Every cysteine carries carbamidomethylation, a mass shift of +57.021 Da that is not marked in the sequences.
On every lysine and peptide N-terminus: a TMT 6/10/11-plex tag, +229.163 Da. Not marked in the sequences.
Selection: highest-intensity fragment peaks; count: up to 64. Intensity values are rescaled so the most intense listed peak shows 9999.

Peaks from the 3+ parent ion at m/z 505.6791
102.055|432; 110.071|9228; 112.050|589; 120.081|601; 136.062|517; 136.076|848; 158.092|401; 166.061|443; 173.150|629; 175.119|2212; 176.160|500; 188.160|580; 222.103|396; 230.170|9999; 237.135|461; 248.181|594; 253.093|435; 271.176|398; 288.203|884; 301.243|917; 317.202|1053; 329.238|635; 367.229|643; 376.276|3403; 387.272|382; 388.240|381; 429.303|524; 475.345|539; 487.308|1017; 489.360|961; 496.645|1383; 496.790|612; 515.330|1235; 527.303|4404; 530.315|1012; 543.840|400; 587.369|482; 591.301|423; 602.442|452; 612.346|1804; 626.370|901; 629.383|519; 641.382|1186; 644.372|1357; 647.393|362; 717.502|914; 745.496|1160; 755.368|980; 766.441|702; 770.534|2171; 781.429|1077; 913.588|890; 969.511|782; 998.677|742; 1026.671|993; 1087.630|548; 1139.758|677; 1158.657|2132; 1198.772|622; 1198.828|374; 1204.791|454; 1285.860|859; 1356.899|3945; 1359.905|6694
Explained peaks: whole tag (230.170), y1 (376.276), y5 (770.534), b3 (745.496), b1 (317.202), b6 (1026.671), y2 (489.360), a3 (717.502), b5 (913.588), a6 (998.677), b7 (1139.758), y3 (602.442), b2 (388.240), y7 (1198.828)
Top candidate: SAKPALLK [almost certain]
Mods: only the fixed ones
Monoisotopic mass: 1514.0164 Da
Precursor error: -0.6 ppm
Matched intensity: 29%
Bonds covered: 6 of 7
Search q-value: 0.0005

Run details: Organism(s): Homo sapiens. Conditions of this sample: material: esophageal biopsy; multiplexed: Barrett's esophagus, paired adjacent normal and non-Barrett's control biopsies. Digestion: trypsin. Spectra were acquired on Q Exactive HF-X. These are deconvoluted peaks, so an ion of higher charge, the precursor included, can appear at its 1+ m/z.